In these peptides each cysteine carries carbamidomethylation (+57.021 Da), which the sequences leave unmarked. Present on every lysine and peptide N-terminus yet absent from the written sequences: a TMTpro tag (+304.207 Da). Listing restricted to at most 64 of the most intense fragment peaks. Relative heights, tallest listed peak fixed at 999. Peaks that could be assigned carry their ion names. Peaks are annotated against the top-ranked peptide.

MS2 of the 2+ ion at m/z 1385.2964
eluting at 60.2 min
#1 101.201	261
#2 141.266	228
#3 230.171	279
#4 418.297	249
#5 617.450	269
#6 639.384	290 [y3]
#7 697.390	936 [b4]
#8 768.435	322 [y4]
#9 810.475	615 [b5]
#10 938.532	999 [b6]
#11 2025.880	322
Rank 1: FSSALQPGTLLDLLQIEGMK - strong
Elemental formula: C113[13C]14H211N25[15N]4O36S
Calculated mass: 2768.5643 Da
Explained intensity: 66%
Backbone bonds with an ion: 5 of 19
Taxon: Mus musculus
Measured neutral mass: 2768.578 Da

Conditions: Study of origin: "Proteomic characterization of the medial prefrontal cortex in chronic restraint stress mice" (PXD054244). Organism(s): Mus musculus. Experimental condition: material: medial prefrontal cortex. Digestion: trypsin. Spectrometer: Orbitrap Fusion Lumos.